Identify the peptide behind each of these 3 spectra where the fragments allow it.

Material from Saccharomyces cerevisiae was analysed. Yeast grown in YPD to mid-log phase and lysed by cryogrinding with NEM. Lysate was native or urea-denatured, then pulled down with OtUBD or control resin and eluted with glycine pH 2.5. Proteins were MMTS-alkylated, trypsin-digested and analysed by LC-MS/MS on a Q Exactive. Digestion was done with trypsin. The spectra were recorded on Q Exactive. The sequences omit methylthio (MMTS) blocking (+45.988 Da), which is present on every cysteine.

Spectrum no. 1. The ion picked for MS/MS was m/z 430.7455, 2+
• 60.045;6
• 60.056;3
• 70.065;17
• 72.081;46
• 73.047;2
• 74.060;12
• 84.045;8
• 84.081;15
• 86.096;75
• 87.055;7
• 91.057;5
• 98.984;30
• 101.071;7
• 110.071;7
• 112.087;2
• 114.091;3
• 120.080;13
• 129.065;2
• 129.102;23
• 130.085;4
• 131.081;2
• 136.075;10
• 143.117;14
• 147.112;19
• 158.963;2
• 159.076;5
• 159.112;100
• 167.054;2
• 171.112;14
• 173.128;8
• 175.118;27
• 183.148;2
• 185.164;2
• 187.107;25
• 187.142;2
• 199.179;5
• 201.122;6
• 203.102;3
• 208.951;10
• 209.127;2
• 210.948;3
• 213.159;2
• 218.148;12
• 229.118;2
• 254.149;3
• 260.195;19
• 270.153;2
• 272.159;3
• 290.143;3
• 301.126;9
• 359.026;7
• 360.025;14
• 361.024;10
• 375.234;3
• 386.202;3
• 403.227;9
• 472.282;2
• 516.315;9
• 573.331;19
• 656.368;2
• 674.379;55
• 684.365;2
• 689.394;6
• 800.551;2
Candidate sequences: {"SVTGLIDR": "99%"}
Precursor error: +0.1 ppm
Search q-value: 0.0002
From protein: Phosphoribosylformylglycinamidine synthase (ADE6, P38972)
Protein positions: 700-707
What each peak is: {"a1": 60.045, "imm V": 72.081, "imm T": 74.060, "imm L/I": 86.096, "imm R-NH3": 112.087, "internal TG-CO": 131.081, "internal GL-CO": 143.117, "internal TG": 159.076, "a2": 159.112, "internal GL": 171.112, "internal VT-CO": 173.128, "y1": 175.118, "b2": 187.107, "internal VT": 201.122, "internal ID": 229.118, "internal TGL-H2O": 254.149, "internal TGL": 272.159, "y2": 290.143, "y3-NH3": 386.202, "y3": 403.227, "y4": 516.315, "y5": 573.331, "y6-H2O": 656.368, "y6": 674.379}

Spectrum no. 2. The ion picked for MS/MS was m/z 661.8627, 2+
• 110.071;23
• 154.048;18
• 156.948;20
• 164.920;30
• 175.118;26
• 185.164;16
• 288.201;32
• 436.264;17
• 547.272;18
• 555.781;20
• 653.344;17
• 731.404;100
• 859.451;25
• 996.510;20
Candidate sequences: {"VLNHQGKEEIR": "99%"}
Precursor error: +0.5 ppm
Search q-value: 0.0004
From protein: Phosphoribosylformylglycinamidine synthase (ADE6, P38972)
Protein positions: 434-444
What each peak is: {"imm H": 110.071, "y1": 175.118, "a2": 185.164, "y2": 288.201, "y9-NH3^2+": 547.272, "y9^2+": 555.781, "p-NH3^2+": 653.344, "y6": 731.404, "y7": 859.451, "y8": 996.510}

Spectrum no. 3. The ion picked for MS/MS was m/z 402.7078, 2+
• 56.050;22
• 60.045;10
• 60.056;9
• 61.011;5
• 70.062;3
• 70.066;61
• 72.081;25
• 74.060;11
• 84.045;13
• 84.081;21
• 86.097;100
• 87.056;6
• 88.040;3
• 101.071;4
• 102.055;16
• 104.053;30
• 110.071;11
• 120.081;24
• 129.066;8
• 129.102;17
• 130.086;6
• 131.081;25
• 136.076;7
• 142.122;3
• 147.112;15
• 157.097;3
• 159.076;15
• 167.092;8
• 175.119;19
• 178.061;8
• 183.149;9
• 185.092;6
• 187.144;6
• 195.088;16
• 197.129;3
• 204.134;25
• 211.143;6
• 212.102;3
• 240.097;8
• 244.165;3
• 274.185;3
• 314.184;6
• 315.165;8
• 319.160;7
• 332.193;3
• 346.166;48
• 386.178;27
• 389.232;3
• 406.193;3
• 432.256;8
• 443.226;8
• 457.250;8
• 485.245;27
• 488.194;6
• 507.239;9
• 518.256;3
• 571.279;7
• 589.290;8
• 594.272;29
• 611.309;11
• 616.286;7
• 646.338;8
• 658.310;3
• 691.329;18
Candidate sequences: {"SAEQLEK": "65%"}
What each peak is: {"a1": 60.045, "imm E-H2O": 84.045, "imm K-NH3": 84.081, "imm L/I": 86.097, "imm Q": 101.071, "imm E": 102.055, "y1-H2O": 129.102, "y1-NH3": 130.086, "a2": 131.081, "y1": 147.112, "b2": 159.076, "y3": 389.232, "y5": 646.338, "b6": 658.310}
Apparently also in the isolation window: NRDVMEQQGK [z=3] - y2 204.134, y3 332.193, b3 386.178, b4 485.245, y5 589.290, b5 616.286